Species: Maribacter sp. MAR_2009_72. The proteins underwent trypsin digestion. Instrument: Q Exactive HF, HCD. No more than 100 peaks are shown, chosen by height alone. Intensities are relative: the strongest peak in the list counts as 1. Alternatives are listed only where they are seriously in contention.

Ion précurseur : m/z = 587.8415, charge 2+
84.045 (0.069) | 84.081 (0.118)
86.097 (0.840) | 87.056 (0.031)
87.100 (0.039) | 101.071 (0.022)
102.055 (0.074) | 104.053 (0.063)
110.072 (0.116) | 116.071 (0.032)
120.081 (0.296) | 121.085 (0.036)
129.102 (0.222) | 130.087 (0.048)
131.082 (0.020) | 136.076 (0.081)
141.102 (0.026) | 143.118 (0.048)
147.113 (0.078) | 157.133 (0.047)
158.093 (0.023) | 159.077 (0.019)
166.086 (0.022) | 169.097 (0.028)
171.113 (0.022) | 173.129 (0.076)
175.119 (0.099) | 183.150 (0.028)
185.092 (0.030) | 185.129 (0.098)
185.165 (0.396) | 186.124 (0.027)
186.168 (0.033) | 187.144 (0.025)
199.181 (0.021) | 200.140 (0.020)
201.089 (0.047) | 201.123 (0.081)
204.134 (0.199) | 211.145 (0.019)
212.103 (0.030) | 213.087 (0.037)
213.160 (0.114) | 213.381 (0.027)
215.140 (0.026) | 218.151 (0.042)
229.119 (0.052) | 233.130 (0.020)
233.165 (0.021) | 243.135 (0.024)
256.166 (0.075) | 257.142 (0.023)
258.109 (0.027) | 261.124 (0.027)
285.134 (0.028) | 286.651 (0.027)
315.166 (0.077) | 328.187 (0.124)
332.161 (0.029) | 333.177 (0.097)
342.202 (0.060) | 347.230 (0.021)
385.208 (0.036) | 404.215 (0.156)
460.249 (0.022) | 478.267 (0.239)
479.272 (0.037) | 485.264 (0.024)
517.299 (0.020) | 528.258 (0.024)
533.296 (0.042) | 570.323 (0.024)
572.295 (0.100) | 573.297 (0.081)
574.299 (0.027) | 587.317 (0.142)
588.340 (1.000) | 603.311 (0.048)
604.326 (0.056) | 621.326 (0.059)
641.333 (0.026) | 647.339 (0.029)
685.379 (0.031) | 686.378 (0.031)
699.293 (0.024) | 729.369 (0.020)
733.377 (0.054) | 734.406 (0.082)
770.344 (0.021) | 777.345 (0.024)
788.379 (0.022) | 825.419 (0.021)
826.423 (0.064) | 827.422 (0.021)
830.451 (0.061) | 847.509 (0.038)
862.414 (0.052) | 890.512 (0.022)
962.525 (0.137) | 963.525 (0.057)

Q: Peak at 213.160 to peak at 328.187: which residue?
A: Gap of 115.027 observed, consistent with residue mass 115.027 for aspartate (D).

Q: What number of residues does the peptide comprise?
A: 10 residues long.

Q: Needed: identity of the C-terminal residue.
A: Lysine (K)

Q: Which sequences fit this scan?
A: VIDLIE(+14.02)PYAK (probable, 90%)

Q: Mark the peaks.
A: 84.081 is immonium K-NH3 | 86.097 is immonium L/I | 87.100 is immonium L/I iso1 | 129.102 is y1-H2O | 130.087 is y1-NH3 | 136.076 is immonium Y | 147.113 is y1 | 185.165 is a2 | 186.168 is a2 iso1 | 200.140 is y2-H2O | 201.123 is y2-NH3 | 213.160 is b2 | 218.151 is y2 | 328.187 is b3 | 332.161 is internal PYA | 342.202 is internal IDL | 478.267 is y4 | 479.272 is y4 iso1 | 485.264 is internal DLIE(+14.02) | 603.311 is y5-H2O | 621.326 is y5 | 734.406 is y6 | 962.525 is y8 | 963.525 is y8 iso1